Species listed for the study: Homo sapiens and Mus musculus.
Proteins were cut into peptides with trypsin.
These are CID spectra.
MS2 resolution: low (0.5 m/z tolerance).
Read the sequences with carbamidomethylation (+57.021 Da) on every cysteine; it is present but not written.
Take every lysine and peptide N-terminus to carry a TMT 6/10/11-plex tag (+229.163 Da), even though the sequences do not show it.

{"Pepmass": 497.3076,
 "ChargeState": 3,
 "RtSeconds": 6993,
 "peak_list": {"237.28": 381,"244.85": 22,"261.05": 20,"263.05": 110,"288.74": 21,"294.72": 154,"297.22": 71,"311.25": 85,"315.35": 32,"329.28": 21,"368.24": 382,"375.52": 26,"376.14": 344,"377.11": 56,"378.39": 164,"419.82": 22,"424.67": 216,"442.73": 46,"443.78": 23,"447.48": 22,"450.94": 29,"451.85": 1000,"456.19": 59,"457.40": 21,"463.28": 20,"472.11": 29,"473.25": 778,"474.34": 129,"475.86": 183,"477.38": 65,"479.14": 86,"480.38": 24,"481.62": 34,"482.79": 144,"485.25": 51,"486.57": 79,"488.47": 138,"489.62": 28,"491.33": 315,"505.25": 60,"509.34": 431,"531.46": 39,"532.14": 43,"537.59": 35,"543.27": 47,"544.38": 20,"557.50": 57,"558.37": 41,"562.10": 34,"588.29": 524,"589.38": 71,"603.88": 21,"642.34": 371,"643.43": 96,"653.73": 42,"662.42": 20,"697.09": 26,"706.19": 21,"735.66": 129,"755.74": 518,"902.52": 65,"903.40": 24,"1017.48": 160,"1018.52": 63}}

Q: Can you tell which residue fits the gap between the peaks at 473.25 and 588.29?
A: Here the gap is 115.04, a match for aspartate (D) with its residue mass of 115.03.

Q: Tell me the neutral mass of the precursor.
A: The value is 1488.901 Da, the product of (m/z − 1.00728) and 3.

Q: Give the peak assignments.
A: 237.28 -> y2^2; 294.72 -> y3^2; 368.24 -> y4^2; 376.14 -> y1; 377.11 -> y1 13C; 378.39 -> b5^2; 424.67 -> y5^2; 442.73 -> b6-18^2; 451.85 -> b6^2; 473.25 -> y2; 491.33 -> p-18^3; 509.34 -> b7^2; 543.27 -> b3; 544.38 -> b3 13C; 588.29 -> y3; 589.38 -> y3 13C; 642.34 -> b4; 643.43 -> b4 13C; 902.52 -> b6; 903.40 -> b6 13C; 1017.48 -> b7; 1018.52 -> b7 13C

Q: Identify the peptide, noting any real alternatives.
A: LLSVLM[+15.9949]DPK - confident, 99%

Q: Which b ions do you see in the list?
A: b3, b4, b5, b6 and b7.

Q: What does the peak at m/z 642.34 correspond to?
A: The signal at m/z 642.34 corresponds to b4, namely the first 4 residues (LLSV), charge 1+.